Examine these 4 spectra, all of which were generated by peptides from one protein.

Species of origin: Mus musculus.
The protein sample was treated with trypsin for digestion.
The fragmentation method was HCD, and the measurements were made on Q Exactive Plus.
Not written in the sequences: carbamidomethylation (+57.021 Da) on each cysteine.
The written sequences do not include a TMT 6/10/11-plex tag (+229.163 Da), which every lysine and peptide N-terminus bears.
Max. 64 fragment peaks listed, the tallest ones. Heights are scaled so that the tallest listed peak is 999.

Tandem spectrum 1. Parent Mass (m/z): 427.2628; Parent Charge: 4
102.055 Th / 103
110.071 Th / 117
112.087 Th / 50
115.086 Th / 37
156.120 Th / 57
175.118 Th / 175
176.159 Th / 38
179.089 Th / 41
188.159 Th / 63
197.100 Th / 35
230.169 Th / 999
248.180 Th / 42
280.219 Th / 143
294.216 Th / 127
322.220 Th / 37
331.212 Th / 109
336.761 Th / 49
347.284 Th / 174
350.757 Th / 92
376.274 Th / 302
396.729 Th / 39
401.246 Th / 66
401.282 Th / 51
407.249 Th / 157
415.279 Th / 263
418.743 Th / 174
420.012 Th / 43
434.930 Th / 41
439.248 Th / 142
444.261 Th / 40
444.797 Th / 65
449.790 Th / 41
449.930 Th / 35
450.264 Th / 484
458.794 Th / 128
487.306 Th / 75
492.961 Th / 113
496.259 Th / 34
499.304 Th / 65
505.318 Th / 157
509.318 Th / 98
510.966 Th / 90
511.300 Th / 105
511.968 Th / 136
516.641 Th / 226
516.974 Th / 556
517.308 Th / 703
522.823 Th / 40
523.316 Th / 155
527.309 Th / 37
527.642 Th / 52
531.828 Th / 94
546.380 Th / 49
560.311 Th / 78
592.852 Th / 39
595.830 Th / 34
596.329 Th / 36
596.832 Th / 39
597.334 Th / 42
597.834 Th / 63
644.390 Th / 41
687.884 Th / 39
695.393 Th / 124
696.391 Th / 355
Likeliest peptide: KIESEREK, 0.99
Fragment ions: 376.27 (y1); 505.32 (y2); 331.21 (y3²⁺); 439.25 (y5²⁺); 560.31 (y7²⁺); 294.22 (b1²⁺); 350.76 (b2²⁺); 415.28 (b3²⁺); 458.79 (b4²⁺); 523.32 (b5²⁺); 401.25 (b6³⁺); 444.26 (b7³⁺); 487.31 (y2-H2O); 644.39 (y3-NH3); 449.79 (b4-H2O²⁺); 592.85 (b6-NH3²⁺); 102.06 (E immonium); 112.09 (R-NH3 immonium); 230.17 (whole tag)

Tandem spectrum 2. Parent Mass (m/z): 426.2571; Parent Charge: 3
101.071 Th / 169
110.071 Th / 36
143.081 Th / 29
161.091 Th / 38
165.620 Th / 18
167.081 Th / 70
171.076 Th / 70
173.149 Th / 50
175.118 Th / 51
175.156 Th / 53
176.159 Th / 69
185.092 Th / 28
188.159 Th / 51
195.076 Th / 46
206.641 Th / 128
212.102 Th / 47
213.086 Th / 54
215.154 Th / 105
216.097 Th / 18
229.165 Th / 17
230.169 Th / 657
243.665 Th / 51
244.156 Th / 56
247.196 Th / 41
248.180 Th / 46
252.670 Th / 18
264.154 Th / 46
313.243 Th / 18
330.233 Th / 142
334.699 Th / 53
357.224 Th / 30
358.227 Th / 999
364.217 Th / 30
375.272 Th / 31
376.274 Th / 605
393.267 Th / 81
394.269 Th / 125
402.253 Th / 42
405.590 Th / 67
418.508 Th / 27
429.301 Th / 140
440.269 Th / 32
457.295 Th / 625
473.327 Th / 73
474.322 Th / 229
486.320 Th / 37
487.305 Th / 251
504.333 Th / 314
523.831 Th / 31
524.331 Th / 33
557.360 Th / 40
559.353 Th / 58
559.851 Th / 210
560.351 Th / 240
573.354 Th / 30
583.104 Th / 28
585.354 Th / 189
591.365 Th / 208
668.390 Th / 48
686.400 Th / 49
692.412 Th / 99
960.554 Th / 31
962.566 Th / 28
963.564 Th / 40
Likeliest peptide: QVQTSQK, 0.99
Fragment ions: 376.27 (y1); 504.33 (y2); 252.67 (y2²⁺); 591.37 (y3); 692.41 (y4); 358.23 (b1); 457.30 (b2); 585.35 (b3); 686.40 (b4); 486.32 (y2-H2O); 487.31 (y2-NH3); 244.16 (y2-NH3²⁺); 573.35 (y3-H2O); 440.27 (b2-NH3); 668.39 (b4-H2O); 330.23 (a1); 429.30 (a2); 557.36 (a3); 216.10 (internal-SQ); 101.07 (Q immonium); 230.17 (whole tag)

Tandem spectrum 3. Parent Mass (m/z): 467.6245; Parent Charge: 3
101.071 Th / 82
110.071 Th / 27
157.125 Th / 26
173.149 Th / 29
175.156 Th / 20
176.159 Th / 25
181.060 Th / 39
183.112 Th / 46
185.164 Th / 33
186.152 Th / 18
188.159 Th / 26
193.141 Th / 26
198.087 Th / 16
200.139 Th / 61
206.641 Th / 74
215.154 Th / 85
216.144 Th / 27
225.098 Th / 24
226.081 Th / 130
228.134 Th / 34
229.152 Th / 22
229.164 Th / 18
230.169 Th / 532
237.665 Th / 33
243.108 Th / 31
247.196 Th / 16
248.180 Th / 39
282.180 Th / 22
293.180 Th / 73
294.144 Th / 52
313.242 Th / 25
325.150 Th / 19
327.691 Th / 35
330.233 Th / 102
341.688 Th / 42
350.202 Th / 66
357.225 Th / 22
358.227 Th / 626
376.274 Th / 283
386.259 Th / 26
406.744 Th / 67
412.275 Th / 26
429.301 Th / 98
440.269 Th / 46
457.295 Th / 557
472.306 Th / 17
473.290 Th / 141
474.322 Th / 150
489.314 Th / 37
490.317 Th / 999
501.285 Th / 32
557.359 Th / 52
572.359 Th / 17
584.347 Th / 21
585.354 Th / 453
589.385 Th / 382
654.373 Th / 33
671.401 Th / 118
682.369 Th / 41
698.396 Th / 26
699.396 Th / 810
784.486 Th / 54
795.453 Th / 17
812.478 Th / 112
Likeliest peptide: QVQNLVNK, 0.99
Fragment ions: 376.27 (y1); 490.32 (y2); 589.39 (y3); 358.23 (b1); 457.30 (b2); 585.35 (b3); 699.40 (b4); 812.48 (b5); 472.31 (y2-H2O); 473.29 (y2-NH3); 572.36 (y3-NH3); 440.27 (b2-NH3); 682.37 (b4-NH3); 795.45 (b5-NH3); 330.23 (a1); 429.30 (a2); 557.36 (a3); 671.40 (a4); 784.49 (a5); 200.14 (internal-VQ-CO); 228.13 (internal-VQ); 243.11 (internal-QN); 101.07 (Q immonium); 230.17 (whole tag)

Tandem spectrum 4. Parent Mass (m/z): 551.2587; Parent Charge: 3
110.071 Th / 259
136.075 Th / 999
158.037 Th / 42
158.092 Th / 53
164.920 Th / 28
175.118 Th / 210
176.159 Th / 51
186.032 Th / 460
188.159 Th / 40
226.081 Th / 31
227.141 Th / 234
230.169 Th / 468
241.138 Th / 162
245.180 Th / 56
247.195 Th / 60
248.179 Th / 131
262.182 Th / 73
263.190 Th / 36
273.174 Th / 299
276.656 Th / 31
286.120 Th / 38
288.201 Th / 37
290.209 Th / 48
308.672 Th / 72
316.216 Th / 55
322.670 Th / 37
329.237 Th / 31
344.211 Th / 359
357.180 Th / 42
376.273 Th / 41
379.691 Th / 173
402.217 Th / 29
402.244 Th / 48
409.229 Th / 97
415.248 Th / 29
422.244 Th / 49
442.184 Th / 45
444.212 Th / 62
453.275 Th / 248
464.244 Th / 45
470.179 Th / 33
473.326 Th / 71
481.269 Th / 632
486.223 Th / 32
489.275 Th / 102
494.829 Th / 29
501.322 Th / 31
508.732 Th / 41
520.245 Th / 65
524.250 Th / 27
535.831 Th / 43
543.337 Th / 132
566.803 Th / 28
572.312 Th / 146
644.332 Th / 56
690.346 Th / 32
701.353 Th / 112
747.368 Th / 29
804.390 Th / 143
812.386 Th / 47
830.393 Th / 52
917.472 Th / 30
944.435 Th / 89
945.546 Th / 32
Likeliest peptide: NHYNEEM(ox)SNLR, 0.99
Fragment ions: 175.12 (y1); 288.20 (y2); 402.24 (y3); 489.28 (y4); 344.21 (b1); 481.27 (b2); 241.14 (b2²⁺); 644.33 (b3); 322.67 (b3²⁺); 379.69 (b4²⁺); 444.21 (b5²⁺); 508.73 (b6²⁺); 158.09 (y1-NH3); 572.31 (y5-CH4SO); 701.35 (y6-CH4SO); 830.39 (y7-CH4SO); 944.44 (y8-CH4SO); 464.24 (b2-NH3); 316.22 (a1); 453.28 (a2); 110.07 (H immonium); 136.08 (Y immonium); 230.17 (whole tag)

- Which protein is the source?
  Desmoplakin (Dsp, E9Q557).